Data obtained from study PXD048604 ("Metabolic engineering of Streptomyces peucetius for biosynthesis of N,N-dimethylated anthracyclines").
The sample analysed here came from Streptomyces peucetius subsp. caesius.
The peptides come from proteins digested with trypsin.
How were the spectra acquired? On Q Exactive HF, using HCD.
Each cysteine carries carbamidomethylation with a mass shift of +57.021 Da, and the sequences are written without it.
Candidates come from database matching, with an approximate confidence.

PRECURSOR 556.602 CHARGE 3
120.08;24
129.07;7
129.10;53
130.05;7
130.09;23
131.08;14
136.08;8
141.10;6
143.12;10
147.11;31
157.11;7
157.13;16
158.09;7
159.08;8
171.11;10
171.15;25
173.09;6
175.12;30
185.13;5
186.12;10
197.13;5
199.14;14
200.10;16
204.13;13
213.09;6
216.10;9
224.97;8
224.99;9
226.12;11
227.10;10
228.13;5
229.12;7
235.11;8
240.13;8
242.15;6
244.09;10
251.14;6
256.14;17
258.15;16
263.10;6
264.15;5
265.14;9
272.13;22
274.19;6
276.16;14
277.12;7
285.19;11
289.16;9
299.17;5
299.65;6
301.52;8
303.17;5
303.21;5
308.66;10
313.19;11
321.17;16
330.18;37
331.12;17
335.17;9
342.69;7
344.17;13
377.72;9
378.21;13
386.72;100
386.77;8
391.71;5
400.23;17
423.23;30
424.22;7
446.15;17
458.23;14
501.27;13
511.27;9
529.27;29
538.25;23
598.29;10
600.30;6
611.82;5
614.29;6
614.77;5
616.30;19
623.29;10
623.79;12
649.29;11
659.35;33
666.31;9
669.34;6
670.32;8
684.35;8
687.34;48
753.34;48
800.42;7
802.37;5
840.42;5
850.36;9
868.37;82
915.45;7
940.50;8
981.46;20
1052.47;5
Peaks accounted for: y7 = 868.37 | y1-H2O = 129.10 | y6 = 753.34 | b6 = 687.34 | a6 = 659.35 | y1 = 147.11 | y3 = 423.23 | b4 = 529.27 | immonium F = 120.08 | y1-NH3 = 130.09 | y4 = 538.25 | b2 = 272.13 | y8 = 981.46 | b5 = 616.30 | b4-H2O++ = 256.14 | internal DSQ = 331.12 | internal DSQD = 446.15 | b3 = 400.23 | internal AI-CO = 157.13 | y2-H2O = 258.15 | b8++ = 458.23 | y2 = 276.16 | internal SA-CO = 131.08 | b6++ = 344.17 | b11++ iso1 = 623.79 | y5-NH3 = 649.29 | internal QD = 244.09 | b5-H2O = 598.29 | b5++ = 308.66 | b11++ = 623.29 | b6-H2O++ = 335.17 | internal SQ = 216.10 | y7-H2O = 850.36 | y5 = 666.31 | b4-H2O = 511.27 | b4++ = 265.14 | internal SA = 159.08 | internal DF-CO = 235.11 | b6-NH3 = 670.32 | b7 = 800.42 | internal FE = 277.12 | b8 = 915.45 | internal ID = 229.12 | b6-H2O = 669.34 | b11-H2O++ = 614.29 | internal DF = 263.10 | b5-H2O++ = 299.65 | internal AI = 185.13 | b7-H2O++ = 391.71 | b11-NH3++ = 614.77
Ranking:
* RDKESAIDSQDFEK: 99%
Modifications: none
Monoisotopic mass: 1666.7798 Da
Backbone bonds with an ion: 12 of 13
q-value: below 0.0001
Protein: ATP-dependent Clp protease ATP-binding subunit (OGH68_20580, A0ABY6ICN5)
Species: Streptomyces peucetius
Neutral mass: 1666.784 Da